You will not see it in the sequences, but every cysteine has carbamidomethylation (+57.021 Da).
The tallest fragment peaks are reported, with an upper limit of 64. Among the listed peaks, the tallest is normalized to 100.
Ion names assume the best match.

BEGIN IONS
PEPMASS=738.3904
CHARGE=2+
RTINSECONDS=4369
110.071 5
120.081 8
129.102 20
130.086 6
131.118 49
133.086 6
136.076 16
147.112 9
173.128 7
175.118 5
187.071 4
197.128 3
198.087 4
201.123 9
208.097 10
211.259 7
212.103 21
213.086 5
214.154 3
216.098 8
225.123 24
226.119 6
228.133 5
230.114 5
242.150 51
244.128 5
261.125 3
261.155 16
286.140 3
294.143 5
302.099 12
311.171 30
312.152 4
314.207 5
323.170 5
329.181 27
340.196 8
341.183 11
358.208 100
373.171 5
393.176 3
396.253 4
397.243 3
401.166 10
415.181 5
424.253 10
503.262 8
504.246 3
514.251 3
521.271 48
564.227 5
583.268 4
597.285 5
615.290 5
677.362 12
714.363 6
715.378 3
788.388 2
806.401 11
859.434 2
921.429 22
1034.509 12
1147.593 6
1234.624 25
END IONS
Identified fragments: 147.112 y1, 261.155 y2, 358.208 y3, 521.271 y4, 677.362 y6, 806.401 y7, 921.429 y8, 1034.509 y9, 1147.593 y10, 1234.624 y11, 242.150 b2, 329.181 b3, 129.102 y1-H2O, 130.086 y1-NH3, 244.128 y2-NH3, 340.196 y3-H2O, 341.183 y3-NH3, 503.262 y4-H2O, 504.246 y4-NH3, 788.388 y7-H2O, 225.123 b2-NH3, 311.171 b3-H2O, 312.152 b3-NH3, 424.253 b4-H2O, 214.154 a2, 173.128 internal SL-CO, 187.071 internal EG, 198.087 internal QS-H2O, 201.123 internal SL, 212.103 internal PN, 216.098 internal QS, 261.125 internal YP, 286.140 internal EGV, 302.099 internal DEG, 314.207 internal SLI, 401.166 internal DEGV, 415.181 internal IDEG, 136.076 Imm-Y
ID: IQSLIDEGVYPNK (99%)
Mods: none; Molecular formula: C66H106N16O22; Theoretical neutral mass: 1474.7668 Da; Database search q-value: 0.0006; Neutral mass: 1474.766 Da; Order taken from the database: I1-Q2, G8-V9

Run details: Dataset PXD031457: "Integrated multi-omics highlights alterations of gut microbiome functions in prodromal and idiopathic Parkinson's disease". Conditions of this sample: organism: human gut metagenome; material: feces. The sample was digested using trypsin. MS used: Q Exactive HF.